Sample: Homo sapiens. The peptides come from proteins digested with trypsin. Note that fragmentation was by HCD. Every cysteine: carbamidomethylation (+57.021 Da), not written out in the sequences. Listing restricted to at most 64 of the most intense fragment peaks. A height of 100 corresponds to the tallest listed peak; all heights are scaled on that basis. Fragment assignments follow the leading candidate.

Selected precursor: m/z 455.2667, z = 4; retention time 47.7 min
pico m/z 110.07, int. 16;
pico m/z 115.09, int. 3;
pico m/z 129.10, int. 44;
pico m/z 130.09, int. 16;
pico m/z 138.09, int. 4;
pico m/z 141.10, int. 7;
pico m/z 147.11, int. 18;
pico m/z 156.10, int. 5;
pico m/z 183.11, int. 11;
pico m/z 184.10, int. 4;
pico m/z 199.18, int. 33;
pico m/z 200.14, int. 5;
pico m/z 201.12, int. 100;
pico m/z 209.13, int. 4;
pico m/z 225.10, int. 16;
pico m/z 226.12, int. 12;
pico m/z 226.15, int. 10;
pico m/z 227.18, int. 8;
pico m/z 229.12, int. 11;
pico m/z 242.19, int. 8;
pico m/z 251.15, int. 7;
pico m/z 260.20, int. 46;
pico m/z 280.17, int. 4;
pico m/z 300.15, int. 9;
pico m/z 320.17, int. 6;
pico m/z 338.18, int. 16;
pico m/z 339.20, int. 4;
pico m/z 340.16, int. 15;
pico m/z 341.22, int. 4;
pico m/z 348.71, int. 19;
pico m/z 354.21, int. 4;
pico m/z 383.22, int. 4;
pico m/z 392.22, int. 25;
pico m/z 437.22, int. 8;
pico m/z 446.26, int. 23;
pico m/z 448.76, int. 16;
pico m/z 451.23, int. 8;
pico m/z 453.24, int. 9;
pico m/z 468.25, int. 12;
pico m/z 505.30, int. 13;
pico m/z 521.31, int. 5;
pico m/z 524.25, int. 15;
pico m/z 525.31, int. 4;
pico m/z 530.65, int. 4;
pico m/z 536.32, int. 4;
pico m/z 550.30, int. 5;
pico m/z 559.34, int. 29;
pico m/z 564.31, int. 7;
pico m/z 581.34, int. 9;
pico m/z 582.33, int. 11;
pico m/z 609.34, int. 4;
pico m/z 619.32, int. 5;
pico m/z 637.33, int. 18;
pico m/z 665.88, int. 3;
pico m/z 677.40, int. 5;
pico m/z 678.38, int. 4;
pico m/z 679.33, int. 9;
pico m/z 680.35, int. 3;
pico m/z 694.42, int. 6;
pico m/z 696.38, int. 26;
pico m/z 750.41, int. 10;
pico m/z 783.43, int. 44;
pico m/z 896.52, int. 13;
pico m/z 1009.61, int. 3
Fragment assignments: {"y1 +K": 147.11, "y2 +L": 260.20, "y4 +GE": 446.26, "y5 +L": 559.34, "y6^2 +H": 348.71, "y7 +S": 783.43, "y7^2": 392.22, "y8 +I": 896.52, "y8^2": 448.76, "y9 +L": 1009.61, "y9^2": 505.30, "y14^3": 530.65, "b2 +DL": 229.12, "b5 +KPQ": 582.33, "y1-18": 129.10, "y1-17": 130.09, "y2-18": 242.19, "y7-18^2": 383.22, "b3-18": 339.20, "b5-18": 564.31, "b6-17": 679.33, "a2": 201.12, "int(LL-28)": 199.18, "int(SH)": 225.10, "int(PQ)": 226.12, "int(KP)": 226.15, "int(LL)": 227.18, "int(HL)": 251.15, "int(LGE)": 300.15, "int(ISH-18)": 320.17, "int(ISH)": 338.18, "int(PQN)": 340.16, "int(NLL)": 341.22, "int(KPQ)": 354.21, "int(HLGE)": 437.22, "int(PQNL)": 453.24, "int(KPQN)": 468.25, "immonium H": 110.07}
Leading candidate: DLKPQNLLISHLGELK
Certainty: secure
Modifications: none | Elemental formula: C82H140N22O24 | Explained intensity: 78% | Bond coverage: 10 of 15 | From protein: Cyclin-dependent kinase 15 (CDK15, Q96Q40) | Residues: 224-239 | Organism: Homo sapiens